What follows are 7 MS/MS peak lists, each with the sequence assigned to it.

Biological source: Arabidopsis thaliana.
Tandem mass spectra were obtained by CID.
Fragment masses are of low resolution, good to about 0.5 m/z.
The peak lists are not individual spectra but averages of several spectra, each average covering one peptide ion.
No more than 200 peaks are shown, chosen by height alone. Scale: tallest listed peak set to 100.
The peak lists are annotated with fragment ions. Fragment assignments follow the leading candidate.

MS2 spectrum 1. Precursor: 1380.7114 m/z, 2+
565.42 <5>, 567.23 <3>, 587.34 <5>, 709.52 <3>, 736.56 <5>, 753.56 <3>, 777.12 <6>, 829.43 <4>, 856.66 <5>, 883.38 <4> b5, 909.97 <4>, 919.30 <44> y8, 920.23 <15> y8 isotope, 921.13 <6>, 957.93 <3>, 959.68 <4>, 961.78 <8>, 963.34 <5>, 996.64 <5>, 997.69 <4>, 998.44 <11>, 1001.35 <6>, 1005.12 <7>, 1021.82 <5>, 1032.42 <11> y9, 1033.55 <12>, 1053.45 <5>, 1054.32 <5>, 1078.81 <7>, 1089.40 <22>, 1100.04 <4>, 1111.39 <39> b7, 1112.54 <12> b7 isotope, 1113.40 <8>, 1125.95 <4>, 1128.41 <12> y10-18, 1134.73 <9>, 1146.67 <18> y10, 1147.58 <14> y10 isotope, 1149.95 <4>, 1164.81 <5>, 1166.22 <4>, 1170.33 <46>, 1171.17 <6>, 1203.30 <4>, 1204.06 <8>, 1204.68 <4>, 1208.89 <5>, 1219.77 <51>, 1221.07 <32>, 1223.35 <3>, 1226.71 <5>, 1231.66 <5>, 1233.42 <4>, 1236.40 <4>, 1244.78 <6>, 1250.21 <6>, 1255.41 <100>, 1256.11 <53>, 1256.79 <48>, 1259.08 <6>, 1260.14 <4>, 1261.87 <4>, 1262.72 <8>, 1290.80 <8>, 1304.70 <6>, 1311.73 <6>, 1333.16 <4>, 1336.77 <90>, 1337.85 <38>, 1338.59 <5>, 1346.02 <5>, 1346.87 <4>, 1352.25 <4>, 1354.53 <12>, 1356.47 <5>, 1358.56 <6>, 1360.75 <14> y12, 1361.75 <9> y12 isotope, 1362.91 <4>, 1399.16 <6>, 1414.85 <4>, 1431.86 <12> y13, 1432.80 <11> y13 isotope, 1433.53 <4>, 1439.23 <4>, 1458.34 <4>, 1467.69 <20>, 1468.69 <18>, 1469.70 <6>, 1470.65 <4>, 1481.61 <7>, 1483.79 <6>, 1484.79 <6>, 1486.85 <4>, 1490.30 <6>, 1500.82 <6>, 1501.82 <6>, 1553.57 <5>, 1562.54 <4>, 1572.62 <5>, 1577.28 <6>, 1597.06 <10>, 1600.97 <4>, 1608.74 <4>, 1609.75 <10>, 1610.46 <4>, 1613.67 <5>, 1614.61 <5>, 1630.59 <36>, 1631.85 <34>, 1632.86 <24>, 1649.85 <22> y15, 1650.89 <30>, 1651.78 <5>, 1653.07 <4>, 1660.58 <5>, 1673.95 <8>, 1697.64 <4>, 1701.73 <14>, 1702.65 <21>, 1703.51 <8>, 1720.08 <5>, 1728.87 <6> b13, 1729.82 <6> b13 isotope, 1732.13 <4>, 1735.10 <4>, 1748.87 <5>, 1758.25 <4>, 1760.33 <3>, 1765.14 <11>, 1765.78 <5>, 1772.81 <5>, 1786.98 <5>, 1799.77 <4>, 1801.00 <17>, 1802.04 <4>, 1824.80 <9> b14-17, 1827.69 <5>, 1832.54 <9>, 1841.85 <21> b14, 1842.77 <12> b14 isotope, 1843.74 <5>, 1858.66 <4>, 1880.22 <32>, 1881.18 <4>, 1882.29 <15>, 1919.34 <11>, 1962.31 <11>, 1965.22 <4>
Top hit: (itraq8)-LASC(cam)FLDSMATLNLPAWGYGLR (90%)

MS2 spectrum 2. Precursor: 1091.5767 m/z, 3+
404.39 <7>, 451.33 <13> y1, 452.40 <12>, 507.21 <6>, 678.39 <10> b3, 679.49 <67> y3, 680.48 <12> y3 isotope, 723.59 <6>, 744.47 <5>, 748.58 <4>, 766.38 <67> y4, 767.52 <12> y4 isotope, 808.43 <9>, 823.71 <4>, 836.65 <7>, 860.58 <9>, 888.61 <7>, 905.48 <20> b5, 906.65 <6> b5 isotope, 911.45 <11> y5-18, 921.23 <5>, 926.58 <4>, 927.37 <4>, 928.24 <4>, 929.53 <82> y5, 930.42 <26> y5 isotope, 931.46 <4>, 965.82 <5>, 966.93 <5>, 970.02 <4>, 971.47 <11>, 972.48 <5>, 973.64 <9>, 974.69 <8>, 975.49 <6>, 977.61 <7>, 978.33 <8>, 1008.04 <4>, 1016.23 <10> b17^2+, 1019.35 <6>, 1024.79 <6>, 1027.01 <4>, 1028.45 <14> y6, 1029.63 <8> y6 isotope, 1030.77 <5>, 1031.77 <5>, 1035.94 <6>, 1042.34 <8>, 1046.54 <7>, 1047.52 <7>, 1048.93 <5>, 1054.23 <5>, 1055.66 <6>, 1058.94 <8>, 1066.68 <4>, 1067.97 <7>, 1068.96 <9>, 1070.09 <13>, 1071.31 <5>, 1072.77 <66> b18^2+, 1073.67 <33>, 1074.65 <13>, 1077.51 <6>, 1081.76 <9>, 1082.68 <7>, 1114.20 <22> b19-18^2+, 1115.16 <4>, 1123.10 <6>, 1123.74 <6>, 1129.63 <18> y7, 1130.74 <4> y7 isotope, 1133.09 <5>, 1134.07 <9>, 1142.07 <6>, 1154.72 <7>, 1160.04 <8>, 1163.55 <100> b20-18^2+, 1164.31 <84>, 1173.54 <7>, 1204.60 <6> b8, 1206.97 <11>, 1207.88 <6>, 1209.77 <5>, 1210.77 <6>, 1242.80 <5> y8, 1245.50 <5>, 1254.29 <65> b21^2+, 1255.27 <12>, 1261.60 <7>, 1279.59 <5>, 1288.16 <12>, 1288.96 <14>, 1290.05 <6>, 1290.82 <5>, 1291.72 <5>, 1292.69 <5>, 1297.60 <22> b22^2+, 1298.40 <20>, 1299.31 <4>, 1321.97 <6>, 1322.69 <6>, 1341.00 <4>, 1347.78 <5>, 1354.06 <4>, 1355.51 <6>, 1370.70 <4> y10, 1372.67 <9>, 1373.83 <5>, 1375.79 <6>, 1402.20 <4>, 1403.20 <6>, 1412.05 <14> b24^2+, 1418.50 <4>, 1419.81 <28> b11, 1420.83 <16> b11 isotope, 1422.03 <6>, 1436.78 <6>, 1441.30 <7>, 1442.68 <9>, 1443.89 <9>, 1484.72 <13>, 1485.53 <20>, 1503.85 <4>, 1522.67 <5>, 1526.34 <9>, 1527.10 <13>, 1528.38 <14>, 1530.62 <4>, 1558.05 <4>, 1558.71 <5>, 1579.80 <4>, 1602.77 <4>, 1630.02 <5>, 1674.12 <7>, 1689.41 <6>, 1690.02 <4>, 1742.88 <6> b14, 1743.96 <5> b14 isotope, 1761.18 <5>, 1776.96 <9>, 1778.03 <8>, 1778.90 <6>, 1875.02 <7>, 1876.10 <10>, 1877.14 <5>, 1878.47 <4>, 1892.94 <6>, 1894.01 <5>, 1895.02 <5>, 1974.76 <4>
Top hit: (itraq8)-FPENLPSDSGAPLLC(cam)AGITVYSPMK(itraq8) (99%)

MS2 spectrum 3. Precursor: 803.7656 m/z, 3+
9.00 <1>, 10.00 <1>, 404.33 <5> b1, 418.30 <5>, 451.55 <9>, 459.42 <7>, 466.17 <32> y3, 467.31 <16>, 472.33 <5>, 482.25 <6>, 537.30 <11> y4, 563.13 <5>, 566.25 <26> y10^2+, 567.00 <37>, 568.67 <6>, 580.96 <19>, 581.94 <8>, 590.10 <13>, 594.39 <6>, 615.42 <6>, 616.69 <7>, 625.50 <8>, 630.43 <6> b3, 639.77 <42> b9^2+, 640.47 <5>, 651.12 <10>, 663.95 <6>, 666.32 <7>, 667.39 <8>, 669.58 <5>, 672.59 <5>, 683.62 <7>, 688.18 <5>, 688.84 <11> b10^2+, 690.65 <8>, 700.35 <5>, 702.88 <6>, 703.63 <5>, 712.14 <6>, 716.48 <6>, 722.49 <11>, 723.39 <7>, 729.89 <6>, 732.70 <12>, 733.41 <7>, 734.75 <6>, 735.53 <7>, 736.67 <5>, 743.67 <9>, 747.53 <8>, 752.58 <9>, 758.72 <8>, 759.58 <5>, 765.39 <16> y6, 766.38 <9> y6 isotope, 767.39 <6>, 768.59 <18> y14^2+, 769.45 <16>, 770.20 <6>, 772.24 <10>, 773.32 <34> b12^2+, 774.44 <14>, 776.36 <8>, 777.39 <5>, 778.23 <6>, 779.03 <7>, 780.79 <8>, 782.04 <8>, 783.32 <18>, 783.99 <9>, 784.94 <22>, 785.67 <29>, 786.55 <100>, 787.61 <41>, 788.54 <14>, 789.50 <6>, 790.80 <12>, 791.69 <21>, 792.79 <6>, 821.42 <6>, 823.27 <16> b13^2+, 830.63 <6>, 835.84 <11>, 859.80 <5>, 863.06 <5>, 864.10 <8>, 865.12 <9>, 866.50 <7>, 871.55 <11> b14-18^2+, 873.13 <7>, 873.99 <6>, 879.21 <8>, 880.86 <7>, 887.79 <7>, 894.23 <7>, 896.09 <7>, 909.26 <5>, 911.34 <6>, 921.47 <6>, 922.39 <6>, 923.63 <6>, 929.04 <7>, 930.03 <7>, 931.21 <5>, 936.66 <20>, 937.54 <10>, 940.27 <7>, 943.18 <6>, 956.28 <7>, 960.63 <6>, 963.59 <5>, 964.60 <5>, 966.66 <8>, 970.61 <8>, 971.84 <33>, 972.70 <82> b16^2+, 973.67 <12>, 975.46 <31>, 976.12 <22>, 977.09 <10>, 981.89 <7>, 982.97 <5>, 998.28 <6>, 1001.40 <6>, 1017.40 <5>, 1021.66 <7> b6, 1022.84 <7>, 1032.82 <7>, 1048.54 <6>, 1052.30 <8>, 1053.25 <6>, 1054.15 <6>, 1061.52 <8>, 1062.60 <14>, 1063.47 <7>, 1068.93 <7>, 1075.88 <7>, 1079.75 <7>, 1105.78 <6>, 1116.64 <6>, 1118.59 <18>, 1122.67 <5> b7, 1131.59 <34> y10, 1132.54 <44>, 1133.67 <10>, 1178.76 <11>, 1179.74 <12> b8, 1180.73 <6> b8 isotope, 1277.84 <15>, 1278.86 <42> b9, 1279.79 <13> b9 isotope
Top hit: (itraq8)-VLLQ(deam)DFTGVPAVVDLAC(cam)MR (90%)

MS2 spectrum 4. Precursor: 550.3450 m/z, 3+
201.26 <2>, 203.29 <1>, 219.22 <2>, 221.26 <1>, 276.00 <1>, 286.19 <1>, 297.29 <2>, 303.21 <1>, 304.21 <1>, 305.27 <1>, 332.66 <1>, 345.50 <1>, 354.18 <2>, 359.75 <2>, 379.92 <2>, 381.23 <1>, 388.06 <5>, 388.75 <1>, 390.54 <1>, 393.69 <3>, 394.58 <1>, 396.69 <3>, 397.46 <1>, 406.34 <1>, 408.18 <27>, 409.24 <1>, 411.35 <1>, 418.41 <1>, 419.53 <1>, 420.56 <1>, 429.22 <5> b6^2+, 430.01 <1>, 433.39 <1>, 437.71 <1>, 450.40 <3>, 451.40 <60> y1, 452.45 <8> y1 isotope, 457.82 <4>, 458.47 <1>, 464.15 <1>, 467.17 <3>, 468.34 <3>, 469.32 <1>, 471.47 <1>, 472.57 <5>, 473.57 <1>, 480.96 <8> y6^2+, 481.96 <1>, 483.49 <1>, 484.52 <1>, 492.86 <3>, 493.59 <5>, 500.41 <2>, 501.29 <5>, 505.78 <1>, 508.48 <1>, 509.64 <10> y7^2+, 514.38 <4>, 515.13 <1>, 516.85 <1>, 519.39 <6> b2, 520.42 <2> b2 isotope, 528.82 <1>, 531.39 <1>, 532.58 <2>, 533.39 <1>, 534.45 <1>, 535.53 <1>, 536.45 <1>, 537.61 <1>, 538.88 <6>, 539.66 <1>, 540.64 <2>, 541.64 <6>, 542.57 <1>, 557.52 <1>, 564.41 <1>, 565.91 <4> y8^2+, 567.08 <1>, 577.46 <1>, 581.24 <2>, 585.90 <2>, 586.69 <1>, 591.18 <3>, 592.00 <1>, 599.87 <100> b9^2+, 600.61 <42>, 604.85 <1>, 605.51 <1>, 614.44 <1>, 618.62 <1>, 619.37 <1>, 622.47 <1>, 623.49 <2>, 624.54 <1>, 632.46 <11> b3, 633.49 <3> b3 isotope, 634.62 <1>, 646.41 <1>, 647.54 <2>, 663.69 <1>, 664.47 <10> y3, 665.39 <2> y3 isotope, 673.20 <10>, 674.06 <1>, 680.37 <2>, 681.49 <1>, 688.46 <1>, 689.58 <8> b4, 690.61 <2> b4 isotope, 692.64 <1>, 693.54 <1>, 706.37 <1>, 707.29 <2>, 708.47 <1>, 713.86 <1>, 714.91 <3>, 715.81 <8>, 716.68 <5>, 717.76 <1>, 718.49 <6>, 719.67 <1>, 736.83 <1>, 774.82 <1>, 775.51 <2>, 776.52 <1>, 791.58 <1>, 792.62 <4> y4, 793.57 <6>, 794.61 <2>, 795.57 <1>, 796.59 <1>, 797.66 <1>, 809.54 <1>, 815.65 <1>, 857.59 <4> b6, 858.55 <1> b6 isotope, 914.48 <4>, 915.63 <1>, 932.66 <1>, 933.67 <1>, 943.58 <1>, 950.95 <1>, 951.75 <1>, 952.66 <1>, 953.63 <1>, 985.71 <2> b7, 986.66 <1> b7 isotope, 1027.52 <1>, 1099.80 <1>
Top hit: (itraq8)-TILGPAQNVK(itraq8) (99%)

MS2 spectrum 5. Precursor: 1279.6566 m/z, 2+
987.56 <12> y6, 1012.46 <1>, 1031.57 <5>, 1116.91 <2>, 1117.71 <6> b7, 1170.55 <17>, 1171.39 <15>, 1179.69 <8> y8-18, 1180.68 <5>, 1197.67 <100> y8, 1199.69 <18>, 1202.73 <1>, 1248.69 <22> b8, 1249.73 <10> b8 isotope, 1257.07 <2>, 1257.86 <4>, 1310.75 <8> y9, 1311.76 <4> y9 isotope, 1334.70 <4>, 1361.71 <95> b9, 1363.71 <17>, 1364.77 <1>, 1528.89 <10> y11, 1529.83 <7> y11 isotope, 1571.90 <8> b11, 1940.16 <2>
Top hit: (itraq8)-DLSLC(cam)HSMIPLGSC(cam)TMK(itraq8) (90%)

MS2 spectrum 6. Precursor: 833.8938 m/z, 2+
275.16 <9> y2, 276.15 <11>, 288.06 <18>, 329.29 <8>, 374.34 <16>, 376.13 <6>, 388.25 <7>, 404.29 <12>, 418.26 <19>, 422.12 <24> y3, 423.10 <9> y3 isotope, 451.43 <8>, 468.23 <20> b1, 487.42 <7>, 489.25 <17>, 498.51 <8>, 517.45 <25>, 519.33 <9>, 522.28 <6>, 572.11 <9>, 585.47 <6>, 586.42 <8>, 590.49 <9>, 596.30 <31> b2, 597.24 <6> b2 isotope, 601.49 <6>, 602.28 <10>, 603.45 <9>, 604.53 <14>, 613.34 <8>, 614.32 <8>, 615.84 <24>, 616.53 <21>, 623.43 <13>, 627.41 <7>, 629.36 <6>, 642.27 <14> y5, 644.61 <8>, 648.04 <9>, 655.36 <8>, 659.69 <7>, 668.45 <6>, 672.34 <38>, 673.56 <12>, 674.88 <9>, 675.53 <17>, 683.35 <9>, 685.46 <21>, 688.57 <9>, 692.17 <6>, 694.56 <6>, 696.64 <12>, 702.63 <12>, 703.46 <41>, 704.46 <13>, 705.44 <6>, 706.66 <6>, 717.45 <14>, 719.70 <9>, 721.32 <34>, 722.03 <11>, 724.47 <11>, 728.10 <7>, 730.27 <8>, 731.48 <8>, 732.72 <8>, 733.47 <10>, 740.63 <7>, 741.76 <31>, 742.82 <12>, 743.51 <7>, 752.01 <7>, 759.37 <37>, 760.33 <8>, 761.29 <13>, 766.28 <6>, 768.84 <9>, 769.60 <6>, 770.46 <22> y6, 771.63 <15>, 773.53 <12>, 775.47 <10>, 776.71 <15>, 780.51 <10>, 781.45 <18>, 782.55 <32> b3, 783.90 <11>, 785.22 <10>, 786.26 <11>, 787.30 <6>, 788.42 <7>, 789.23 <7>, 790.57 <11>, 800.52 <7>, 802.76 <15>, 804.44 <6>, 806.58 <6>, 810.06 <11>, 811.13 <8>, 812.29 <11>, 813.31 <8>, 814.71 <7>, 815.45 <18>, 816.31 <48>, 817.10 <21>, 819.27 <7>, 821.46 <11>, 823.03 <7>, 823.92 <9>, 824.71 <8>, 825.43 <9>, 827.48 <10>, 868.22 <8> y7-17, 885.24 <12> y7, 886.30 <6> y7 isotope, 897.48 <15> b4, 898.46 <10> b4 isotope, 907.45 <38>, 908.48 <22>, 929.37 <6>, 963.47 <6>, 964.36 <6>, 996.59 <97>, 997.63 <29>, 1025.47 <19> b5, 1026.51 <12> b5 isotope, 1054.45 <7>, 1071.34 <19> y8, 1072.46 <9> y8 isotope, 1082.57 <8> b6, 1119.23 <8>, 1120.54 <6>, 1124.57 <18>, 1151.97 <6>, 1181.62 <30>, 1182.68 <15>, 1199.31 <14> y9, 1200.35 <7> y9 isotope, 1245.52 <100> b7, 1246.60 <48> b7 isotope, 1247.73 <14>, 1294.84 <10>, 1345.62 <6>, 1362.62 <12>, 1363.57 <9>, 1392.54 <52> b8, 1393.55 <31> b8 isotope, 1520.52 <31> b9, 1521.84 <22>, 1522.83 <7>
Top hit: (itraq8)-YQWDQGYFQQ (99%)

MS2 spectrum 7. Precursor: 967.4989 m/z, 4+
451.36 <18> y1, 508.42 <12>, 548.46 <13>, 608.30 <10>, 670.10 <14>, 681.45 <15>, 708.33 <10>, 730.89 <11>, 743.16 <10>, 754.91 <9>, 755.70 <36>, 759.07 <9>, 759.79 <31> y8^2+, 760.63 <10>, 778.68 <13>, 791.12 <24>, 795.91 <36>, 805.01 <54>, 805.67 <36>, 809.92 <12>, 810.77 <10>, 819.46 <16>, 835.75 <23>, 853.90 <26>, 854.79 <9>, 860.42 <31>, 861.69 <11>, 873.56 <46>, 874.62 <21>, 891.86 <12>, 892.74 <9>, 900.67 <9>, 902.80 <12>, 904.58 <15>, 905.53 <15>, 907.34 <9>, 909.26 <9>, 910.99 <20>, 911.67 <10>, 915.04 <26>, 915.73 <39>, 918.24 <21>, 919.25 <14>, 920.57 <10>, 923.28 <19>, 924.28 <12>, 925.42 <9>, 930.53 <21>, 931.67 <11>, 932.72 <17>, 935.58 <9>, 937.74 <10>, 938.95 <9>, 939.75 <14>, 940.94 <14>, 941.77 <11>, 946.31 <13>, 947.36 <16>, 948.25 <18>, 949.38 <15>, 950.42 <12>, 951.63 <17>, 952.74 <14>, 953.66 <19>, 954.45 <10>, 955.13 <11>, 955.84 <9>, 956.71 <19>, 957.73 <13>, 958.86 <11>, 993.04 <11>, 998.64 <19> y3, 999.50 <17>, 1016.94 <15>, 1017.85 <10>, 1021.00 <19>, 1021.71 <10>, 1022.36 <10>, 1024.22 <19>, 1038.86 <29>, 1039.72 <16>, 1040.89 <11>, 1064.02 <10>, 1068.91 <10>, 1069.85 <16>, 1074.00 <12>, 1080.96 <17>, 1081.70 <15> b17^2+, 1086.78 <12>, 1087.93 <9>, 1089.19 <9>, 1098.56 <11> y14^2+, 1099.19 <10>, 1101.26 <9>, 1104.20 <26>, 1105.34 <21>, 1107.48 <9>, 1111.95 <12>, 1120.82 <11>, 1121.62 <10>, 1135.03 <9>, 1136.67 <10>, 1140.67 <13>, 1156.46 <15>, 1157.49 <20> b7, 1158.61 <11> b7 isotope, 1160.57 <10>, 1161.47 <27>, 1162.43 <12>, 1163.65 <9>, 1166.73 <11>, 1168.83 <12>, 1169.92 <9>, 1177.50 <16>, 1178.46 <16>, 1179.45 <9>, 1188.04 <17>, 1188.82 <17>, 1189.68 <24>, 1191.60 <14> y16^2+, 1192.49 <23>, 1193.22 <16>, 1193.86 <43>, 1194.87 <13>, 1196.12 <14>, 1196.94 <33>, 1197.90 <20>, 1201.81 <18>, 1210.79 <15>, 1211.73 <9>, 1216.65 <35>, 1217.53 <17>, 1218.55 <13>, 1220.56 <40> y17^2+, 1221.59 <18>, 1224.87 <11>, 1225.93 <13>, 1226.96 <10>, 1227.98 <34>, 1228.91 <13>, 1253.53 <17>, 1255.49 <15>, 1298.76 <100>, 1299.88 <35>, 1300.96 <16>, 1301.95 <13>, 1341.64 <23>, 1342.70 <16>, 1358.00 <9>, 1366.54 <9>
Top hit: (itraq8)-N(deam)PEDIPWAEAGADYVVESTGVFTDK(itraq8)DK(itraq8) (99%)